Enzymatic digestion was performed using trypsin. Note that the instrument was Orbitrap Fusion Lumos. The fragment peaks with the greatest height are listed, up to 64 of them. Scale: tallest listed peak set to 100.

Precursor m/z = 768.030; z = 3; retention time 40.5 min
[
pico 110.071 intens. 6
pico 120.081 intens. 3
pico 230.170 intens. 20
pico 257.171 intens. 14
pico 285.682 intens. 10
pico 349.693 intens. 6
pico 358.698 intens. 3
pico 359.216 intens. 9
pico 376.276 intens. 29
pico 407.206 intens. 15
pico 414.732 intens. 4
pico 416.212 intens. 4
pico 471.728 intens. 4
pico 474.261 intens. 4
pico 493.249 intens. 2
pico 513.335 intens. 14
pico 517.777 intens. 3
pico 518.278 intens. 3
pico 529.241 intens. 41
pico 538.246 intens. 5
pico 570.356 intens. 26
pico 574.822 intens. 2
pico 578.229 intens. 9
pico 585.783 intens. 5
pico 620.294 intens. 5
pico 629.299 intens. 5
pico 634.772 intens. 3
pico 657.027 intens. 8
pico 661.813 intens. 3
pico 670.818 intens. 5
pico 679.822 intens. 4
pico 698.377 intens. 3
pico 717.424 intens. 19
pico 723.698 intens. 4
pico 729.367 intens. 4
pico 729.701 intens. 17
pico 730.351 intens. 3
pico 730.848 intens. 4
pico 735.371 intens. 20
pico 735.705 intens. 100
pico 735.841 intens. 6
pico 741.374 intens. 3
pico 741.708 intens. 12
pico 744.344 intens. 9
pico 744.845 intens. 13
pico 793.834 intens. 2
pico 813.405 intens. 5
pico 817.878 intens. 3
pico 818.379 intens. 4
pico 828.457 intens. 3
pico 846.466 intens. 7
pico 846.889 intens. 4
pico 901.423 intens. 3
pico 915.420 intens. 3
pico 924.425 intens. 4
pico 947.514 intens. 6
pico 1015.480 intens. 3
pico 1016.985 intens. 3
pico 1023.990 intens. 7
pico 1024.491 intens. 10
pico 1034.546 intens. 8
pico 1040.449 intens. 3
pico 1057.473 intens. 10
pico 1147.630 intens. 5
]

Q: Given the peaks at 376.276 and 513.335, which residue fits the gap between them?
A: That is a gap of 137.059, so it matches histidine (H) (residue mass 137.059).

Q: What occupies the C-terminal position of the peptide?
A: Residue: lysine (K).

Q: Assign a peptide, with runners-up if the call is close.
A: [TMT6plex]-AS[Phospho]RGDDEDISTEFGHK[TMT6plex] (prob. 0.99)

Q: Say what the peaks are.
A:
110.07	imm(H)
120.08	imm(F)
230.17	intact tag
257.17	y2²⁺
285.68	y3²⁺
349.69	b5-H3PO4²⁺
359.22	y4²⁺
376.28	y1
407.21	b6-H3PO4²⁺
414.73	y5-H2O²⁺
471.73	b7-H3PO4²⁺
474.26	y6²⁺
513.34	y2
517.78	y7²⁺
518.28	y7²⁺ 13C
529.24	b8-H3PO4²⁺
570.36	y3
578.23	b8²⁺
585.78	b9-H3PO4²⁺
629.30	b10-H3PO4²⁺
634.77	b9²⁺
679.82	b11-H3PO4²⁺
698.38	b5-H3PO4
717.42	y4
735.37	prec-H3PO4³⁺
744.34	b12-H3PO4²⁺
744.85	b12-H3PO4²⁺ 13C
813.41	b6-H3PO4
817.88	b13-H3PO4²⁺
818.38	b13-H3PO4²⁺ 13C
828.46	y5-H2O
846.47	y5
947.51	y6
1034.55	y7
1057.47	b8-H3PO4
1147.63	y8